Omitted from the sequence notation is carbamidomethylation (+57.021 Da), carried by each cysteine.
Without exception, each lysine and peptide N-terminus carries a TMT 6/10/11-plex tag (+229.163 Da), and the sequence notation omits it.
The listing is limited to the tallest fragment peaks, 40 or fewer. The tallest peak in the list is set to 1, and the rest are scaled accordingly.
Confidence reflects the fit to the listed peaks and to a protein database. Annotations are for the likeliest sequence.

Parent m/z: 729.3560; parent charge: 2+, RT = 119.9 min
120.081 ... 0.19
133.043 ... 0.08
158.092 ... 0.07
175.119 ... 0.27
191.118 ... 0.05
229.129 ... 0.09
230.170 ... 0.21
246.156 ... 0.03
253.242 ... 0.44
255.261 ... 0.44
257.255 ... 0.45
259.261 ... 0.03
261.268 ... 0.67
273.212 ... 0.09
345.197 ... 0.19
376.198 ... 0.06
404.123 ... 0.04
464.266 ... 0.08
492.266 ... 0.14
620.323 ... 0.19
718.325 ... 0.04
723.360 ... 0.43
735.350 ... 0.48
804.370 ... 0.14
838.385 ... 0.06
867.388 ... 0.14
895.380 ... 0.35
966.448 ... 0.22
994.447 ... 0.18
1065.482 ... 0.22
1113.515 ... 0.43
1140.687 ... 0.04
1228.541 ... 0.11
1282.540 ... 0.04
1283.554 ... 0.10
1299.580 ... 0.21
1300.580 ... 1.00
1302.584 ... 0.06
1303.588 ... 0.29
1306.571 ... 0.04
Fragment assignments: imm F at 120.081; imm C(cam) at 133.043; y1-NH3 at 158.092; y1 at 175.119; y2-NH3 at 229.129; intact tag at 230.170; y2 at 246.156; b1 at 345.197; y3-NH3 at 376.198; int(QDC) at 404.123; y4 at 464.266; b2 at 492.266; b3 at 620.323; b4-NH3 at 718.325; y6 at 723.360; b4 at 735.350; y7 at 838.385; a5 at 867.388; b5 at 895.380; y8 at 966.448; b6 at 994.447; b7 at 1065.482; y9 at 1113.515
Proposed peptide: DFQDCVAFAR (secure)
Theoretical neutral mass: 1456.6972 Da; Matched intensity: 50%; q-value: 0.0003; Protein match: E1 ubiquitin-activating enzyme (MGAL_10B049942, A0A8B6GA17); Location: 691-700; Organism: Mytilus galloprovincialis; Order taken from the database: none

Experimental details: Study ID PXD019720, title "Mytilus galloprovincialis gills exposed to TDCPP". The sample was taken from Mytilus galloprovincialis. Sample conditions: run type: fraction series; material: gills; mixed conditions: control, solvent control (acetone) and TDCPP 10 µg/L at 7 and 28 days; extract: high pH reversed-phase peptide fraction; fraction: fraction 4. The proteins were cleaved with trypsin. Instrument used: LTQ Orbitrap Elite.